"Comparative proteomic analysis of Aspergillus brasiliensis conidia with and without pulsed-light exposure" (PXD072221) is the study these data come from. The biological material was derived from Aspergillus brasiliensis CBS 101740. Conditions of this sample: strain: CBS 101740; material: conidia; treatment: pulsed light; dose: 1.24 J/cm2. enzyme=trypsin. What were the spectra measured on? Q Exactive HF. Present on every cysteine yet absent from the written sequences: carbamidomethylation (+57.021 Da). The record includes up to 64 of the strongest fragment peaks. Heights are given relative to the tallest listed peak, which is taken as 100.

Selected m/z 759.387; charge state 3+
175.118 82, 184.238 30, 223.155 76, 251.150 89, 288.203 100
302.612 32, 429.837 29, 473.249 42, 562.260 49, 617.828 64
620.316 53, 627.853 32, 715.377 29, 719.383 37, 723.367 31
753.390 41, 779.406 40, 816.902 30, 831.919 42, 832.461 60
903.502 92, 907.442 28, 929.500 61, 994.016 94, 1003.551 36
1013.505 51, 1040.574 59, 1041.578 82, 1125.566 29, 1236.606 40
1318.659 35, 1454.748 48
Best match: HLYSLHAGDEIHALVFSPNR
Match confidence: 0.90
PTMs: none; Chemical formula: C103H154N30O29; Monoisotopic mass: 2275.1498 Da; Cleavages seen: 11 of 19; Protein's organism: Aspergillus brasiliensis; Residues the ladder does not order: H1-L2, Y3-L5, H6-A7, G8-E10, S17-N19
Peak annotations:
175.118 y1
223.155 a2
251.150 b2
473.249 y4
562.260 b10++
620.316 y5
719.383 y6
753.390 parent-H2O+++
779.406 b14++
831.919 y15++
832.461 y7
903.502 y8
1013.505 y18++
1040.574 y9
1236.606 b11
1454.748 y13